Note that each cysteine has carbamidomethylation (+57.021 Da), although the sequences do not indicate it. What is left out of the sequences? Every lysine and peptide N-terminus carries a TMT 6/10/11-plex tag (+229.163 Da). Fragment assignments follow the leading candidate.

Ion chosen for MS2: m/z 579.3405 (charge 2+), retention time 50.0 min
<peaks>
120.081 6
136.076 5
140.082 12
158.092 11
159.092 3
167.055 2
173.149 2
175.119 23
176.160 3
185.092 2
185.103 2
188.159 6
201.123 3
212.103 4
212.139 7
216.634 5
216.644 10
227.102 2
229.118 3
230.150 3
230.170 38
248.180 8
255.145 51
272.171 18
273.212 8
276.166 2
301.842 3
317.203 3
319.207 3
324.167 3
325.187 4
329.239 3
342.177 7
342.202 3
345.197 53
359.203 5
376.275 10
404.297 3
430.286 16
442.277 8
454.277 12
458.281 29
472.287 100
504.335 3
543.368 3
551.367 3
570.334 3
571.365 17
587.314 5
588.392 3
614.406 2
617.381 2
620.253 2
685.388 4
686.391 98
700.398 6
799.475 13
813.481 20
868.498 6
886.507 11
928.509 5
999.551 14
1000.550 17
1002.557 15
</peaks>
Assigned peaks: y1+ +R (175.119), y2+ +P (272.171), y3+ +S (359.203), y4+ +L (472.287), y5+ +D (587.314), y6+ +I (700.398), y7+ +I (813.481), b1+ +N[Deamidated] (345.197), b2+ +I (458.281), b3+ +I (571.365), b4+ +D (686.391), b5+ +L (799.475), b6+ +S (886.507), y1-NH3+ (158.092), y2-NH3+ (255.145), y3-NH3+ (342.177), y4-H2O+ (454.277), b6-H2O+ (868.498), a1+ (317.203), a2+ (430.286), a3+ (543.368), precursor-H2O++ (570.334), internal-SP (185.092), internal-LS (201.123), internal-ID (229.118), internal-IID (342.202), tag ion (230.170)
Leading candidate: N[Deamidated]IIDLSPR 99%
Modifications: deamidation on N1
Calculated monoisotopic mass: 1156.6655 Da
Precursor mass error: +0.8 ppm
Matched intensity: 74%
Bonds covered: 7 of 7
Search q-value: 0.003
Protein: Hemocyanin type 1 (A0A7R6RYX0)

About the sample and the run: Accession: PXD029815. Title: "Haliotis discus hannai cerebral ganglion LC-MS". The sample was taken from Haliotis discus hannai. Sample details: run type: fraction series; material: cerebral ganglion; time of day: 00:00 (group D) and 12:00 (group L) mixed in TMT set. Digestion enzyme: trypsin. Which instrument and fragmentation? LTQ FT and HCD.